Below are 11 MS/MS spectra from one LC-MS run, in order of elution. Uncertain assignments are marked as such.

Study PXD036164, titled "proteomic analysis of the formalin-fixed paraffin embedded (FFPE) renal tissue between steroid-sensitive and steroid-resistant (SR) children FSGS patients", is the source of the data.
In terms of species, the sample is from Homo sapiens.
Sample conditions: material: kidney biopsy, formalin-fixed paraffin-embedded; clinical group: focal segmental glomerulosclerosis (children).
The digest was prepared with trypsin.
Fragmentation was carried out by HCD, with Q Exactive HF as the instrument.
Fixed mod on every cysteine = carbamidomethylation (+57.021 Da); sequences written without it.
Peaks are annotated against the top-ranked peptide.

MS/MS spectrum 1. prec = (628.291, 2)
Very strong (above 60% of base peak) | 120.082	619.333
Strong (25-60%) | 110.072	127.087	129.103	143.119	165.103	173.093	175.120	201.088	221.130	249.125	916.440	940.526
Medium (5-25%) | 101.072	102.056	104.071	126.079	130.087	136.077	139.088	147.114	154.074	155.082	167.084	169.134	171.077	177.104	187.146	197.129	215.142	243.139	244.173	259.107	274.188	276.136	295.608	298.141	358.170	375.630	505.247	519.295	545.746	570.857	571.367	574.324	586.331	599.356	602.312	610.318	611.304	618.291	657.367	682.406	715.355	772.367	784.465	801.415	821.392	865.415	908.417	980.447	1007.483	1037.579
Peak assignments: 101.07 imm(Q), 102.06 imm(E), 120.08 imm(F), 175.12 y(1), 259.11 b(2)-NH3, 274.19 y(2), 276.14 b(2), 545.75 y(9)-H2O++, 599.36 y(5)-CH4SO, 801.42 y(7)-CH4SO, 865.42 y(7), 916.44 y(8)-CH4SO, 980.45 y(8)
Putative IDs:
#1 FQDSDM[Oxidation]LEVR | 90%
Backbone bonds with an ion: 4 of 9; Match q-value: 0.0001; Species: Homo sapiens; Measured neutral mass: 1254.567 Da

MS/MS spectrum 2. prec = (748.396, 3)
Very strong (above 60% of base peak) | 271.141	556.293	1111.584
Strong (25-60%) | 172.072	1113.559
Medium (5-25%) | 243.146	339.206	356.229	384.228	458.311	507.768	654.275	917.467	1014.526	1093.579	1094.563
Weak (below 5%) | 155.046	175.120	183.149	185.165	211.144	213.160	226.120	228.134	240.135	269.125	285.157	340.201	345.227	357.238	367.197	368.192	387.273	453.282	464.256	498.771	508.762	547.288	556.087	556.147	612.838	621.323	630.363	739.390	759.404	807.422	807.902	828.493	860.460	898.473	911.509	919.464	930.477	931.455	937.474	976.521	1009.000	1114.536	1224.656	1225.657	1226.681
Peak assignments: 175.12 y(1), 228.13 b(2), 285.16 b(3), 356.23 a(4), 367.20 b(4)-NH3, 384.23 b(4), 387.27 y(3), 621.32 y(10)++, 630.36 b(6), 828.49 y(7), 898.47 y(15)-CH4SO++, 930.48 y(15)++, 1113.56 b(10)-H2O, 1114.54 b(10)-NH3
Putative IDs:
#1 INGVFVDKEEHM[Oxidation]QVVDLVR | 90%
Backbone bonds with an ion: 8 of 18; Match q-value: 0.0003; Species: Homo sapiens; Measured neutral mass: 2242.166 Da
Likely co-fragmented peptide: GNVLPPGTEGDIGIR (2+), giving 172.07 b(2), 271.14 b(3), 345.23 y(3), 458.31 y(4), 759.40 y(7), 1014.53 y(10), 1111.58 y(11)

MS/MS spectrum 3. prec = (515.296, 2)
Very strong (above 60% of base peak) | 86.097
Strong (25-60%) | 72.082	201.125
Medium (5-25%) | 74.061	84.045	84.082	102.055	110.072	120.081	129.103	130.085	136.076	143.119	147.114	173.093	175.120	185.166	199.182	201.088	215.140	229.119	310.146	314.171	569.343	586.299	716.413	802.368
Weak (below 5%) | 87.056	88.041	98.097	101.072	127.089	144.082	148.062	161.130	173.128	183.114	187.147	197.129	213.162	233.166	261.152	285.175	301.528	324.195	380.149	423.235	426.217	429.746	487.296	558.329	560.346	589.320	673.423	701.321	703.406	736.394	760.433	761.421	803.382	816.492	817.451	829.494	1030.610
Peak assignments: 72.08 imm(V), 74.06 imm(T), 84.05 imm(E-H2O), 86.10 imm(L/I), 102.06 imm(E), 120.08 imm(F), 173.09 a(2), 175.12 y(1), 197.13 internal PV, 201.09 b(2), 285.18 y(5)++, 314.17 b(3), 569.34 y(5), 716.41 y(6), 829.49 y(7)
Putative IDs:
#1 AELFPTPVR | 95%
Backbone bonds with an ion: 4 of 8; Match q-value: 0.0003; Species: Homo sapiens; Measured neutral mass: 1028.577 Da

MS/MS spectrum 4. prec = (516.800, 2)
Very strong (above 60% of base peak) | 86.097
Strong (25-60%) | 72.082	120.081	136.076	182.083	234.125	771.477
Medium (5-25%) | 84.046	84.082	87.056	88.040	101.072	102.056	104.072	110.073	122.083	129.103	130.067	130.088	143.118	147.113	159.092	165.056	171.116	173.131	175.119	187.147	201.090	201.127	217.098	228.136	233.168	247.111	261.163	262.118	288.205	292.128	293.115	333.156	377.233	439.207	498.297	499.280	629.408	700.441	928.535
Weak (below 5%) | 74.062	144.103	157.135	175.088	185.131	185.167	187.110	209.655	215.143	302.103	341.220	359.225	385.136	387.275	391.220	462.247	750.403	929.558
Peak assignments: 72.08 imm(V), 84.05 imm(E-H2O), 86.10 imm(L/I), 87.06 a(1), 102.06 imm(E), 120.08 imm(F), 157.14 internal AL-CO, 175.12 y(1), 185.13 internal AL, 234.13 a(2), 262.12 b(2), 288.21 y(2), 333.16 b(3), 377.23 y(7)-H2O++, 387.28 y(3), 498.30 y(4)-H2O, 499.28 y(4)-NH3, 629.41 y(5), 700.44 y(6), 771.48 y(7)
Putative IDs:
#1 NFAALEVLR | 99%
Backbone bonds with an ion: 6 of 8; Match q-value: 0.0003; Species: Homo sapiens; Measured neutral mass: 1031.585 Da

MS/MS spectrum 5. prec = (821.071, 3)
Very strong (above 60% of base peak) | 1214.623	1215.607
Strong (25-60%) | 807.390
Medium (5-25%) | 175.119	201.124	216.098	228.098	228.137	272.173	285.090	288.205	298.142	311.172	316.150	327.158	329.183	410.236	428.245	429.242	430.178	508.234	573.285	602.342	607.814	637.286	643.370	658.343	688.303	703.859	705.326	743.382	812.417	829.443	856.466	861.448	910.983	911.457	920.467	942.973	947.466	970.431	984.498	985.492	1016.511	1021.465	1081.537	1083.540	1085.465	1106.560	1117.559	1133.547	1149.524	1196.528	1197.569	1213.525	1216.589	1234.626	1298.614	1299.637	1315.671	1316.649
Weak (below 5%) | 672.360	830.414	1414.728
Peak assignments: 430.18 b(3), 703.86 y(13)++, 829.44 y(16)-CH4SO++, 861.45 y(16)++, 942.97 y(17)++, 1016.51 y(18)++, 1149.52 b(20)-NH3++
Putative IDs:
#1 WDQFYSEVLGRPTTLSETM[Oxidation]GK | 60%
Measured neutral mass: 2460.191 Da

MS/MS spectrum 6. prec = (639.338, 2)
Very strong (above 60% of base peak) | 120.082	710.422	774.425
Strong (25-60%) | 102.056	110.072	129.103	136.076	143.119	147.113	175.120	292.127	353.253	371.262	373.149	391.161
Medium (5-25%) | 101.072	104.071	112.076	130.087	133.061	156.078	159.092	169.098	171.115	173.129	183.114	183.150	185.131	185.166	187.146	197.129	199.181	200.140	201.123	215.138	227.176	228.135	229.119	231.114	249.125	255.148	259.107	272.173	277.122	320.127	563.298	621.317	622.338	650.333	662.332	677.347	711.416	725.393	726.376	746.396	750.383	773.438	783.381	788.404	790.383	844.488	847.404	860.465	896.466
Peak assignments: 102.06 a(1), 120.08 imm(F), 175.12 y(1), 249.13 a(2), 259.11 b(2)-H2O, 277.12 b(2), 373.15 b(3)-H2O, 391.16 b(3), 710.42 y(6)-CH4SO, 774.43 y(6)
Putative IDs:
#1 EFNIPLEM[Oxidation]LR | 90%
Backbone bonds with an ion: 4 of 9; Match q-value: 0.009; Species: Homo sapiens; Measured neutral mass: 1276.661 Da

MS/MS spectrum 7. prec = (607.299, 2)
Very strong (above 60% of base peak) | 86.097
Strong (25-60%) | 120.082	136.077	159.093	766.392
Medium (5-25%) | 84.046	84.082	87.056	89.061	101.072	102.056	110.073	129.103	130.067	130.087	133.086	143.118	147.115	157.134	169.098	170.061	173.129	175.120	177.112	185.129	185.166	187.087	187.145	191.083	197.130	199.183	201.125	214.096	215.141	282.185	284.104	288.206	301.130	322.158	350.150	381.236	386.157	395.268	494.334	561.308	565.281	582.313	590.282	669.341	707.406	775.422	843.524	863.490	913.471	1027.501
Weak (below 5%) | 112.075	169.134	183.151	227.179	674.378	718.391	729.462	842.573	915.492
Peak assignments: 87.06 imm(N), 120.08 imm(F), 136.08 imm(Y), 159.09 imm(W), 175.12 y(1), 284.10 b(2)-NH3, 301.13 b(2), 565.28 y(4)-NH3, 582.31 y(4), 669.34 y(5), 766.39 y(6), 913.47 y(7), 1027.50 y(8)
Putative IDs:
#1 WNFPSPFYR | 99%
Backbone bonds with an ion: 6 of 8; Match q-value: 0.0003; Species: Homo sapiens; Measured neutral mass: 1212.583 Da

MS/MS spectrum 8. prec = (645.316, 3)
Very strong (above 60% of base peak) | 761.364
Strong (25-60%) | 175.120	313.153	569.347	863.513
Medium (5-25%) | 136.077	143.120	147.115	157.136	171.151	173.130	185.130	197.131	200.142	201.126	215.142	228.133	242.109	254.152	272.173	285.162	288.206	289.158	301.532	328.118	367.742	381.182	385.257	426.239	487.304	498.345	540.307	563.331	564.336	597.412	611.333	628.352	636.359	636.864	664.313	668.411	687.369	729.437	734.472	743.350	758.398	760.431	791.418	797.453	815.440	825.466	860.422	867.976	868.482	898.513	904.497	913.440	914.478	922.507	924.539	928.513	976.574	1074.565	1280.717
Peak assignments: 157.14 a(2), 175.12 y(1), 185.13 b(2), 288.21 y(2), 328.12 internal PDD, 381.18 y(6)++, 664.31 y(5), 743.35 y(6)-H2O, 761.36 y(6)
Putative IDs:
#1 ALFPDDVGCVVPSECLR | 90%
Backbone bonds with an ion: 5 of 16; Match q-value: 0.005; Species: Homo sapiens; Measured neutral mass: 1932.926 Da

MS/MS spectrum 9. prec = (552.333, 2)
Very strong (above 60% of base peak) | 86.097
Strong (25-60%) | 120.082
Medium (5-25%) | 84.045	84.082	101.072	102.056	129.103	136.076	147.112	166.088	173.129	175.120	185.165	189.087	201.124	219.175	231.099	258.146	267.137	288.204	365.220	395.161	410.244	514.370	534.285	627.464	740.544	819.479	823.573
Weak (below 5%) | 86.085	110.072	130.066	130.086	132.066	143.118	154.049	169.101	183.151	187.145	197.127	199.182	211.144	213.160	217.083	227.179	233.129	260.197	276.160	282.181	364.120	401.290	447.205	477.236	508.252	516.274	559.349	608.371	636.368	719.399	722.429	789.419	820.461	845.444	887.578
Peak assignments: 84.05 imm(E-H2O), 86.10 imm(L/I), 102.06 imm(E), 175.12 y(1), 189.09 a(2), 217.08 b(2), 288.20 y(2), 364.12 b(3), 401.29 y(3), 514.37 y(4), 627.46 y(5), 740.54 y(6), 887.58 y(7)
Putative IDs:
#1 SEM[Oxidation]LLLLLR | 99%
Backbone bonds with an ion: 7 of 8; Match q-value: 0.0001; Species: Homo sapiens; Measured neutral mass: 1102.651 Da

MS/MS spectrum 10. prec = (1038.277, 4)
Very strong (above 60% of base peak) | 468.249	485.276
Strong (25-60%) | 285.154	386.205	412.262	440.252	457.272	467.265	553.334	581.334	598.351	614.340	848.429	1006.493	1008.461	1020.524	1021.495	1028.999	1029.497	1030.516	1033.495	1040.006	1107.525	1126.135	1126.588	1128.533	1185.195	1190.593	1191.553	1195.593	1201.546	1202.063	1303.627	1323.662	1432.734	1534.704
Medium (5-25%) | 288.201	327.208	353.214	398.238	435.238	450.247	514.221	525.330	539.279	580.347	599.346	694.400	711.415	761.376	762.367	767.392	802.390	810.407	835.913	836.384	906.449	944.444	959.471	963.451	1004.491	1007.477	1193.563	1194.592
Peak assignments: 285.15 internal ANV, 288.20 y(2), 386.21 b(4), 398.24 internal LANV, 435.24 y(3), 467.27 b(5)-H2O, 468.25 b(5)-NH3, 485.28 b(5), 580.35 b(6)-H2O, 581.33 b(6)-NH3, 598.35 b(6), 694.40 b(7)-NH3, 767.39 y(13)++, 835.91 y(14)++, 848.43 y(7), 906.45 y(16)-NH3++, 963.45 y(8), 1006.49 y(18)-NH3++, 1126.59 y(10)-CH4SO, 1190.59 y(10), 1432.73 y(12)
Putative IDs:
#1 SLANVILGGYGTTSTAGGKPM[Oxidation]EISGTHTEINLDNAIDM[Oxidation]IR | 90%
Backbone bonds with an ion: 11 of 39; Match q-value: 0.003; Species: Homo sapiens; Measured neutral mass: 4149.079 Da

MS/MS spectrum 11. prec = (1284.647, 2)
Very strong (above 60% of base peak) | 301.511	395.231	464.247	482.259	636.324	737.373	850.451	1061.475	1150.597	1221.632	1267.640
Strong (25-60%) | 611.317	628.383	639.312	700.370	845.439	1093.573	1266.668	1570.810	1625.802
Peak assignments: 395.23 b(4), 464.25 b(5)-H2O, 482.26 b(5), 611.32 y(12)++, 636.32 y(5), 700.37 b(7), 737.37 y(6), 850.45 y(7), 1093.57 y(10), 1150.60 y(11), 1221.63 y(12), 1625.80 y(15)
Putative IDs:
#1 [Gln->pyro-Glu]-QVALSFAQDFQEAGGSVLTNFEVK | 90%
Backbone bonds with an ion: 10 of 23; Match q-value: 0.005; Species: Homo sapiens; Measured neutral mass: 2567.279 Da